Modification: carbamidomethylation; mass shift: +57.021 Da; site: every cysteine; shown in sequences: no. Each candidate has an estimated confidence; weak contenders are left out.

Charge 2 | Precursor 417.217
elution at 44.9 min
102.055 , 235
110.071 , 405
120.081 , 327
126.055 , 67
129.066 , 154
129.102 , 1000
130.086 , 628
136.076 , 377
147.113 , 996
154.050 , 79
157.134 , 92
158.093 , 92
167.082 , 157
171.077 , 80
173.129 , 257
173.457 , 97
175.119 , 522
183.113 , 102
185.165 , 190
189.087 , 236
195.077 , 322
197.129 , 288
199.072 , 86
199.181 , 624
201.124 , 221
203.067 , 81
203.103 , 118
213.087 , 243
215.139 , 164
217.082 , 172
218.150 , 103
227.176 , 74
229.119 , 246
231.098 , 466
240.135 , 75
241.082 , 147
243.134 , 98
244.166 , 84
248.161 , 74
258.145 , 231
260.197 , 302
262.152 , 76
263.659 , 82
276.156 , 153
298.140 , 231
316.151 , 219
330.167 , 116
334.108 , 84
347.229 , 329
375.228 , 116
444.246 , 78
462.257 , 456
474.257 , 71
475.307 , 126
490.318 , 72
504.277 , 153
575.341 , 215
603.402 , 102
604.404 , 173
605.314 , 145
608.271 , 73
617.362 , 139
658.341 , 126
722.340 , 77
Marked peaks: 147.113 -> y1, 260.197 -> y2, 347.229 -> y3, 462.257 -> y4, 575.341 -> y5, 129.102 -> y1-H2O, 130.086 -> y1-NH3, 444.246 -> y4-H2O, 241.082 -> b2-H2O, 102.055 -> a1, 231.098 -> a2, 298.140 -> internal-LDS-H2O, 316.151 -> internal-LDS
Best match: EELDSIK (0.99)
Modified residues: none
Molecular formula: C35H60N8O15
Intensity explained: 39%
Bond coverage: 5 of 6
Protein: Lipoprotein (HMPREF0397_0201, D5RAG6)
Residues: 77-83

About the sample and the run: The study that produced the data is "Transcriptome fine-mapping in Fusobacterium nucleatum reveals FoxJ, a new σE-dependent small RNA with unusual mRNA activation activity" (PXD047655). Species sampled: Fusobacterium nucleatum subsp. nucleatum ATCC 23726. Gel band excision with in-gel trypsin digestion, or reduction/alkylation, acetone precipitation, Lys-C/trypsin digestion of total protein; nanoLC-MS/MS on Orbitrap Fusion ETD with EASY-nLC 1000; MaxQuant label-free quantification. Conditions of this sample: strain: ATCC 23726; material: cells; genome: NZ_CP028109.1. Proteins were cut into peptides with trypsin. The instrument in this experiment was Orbitrap Fusion; ions were fragmented by HCD.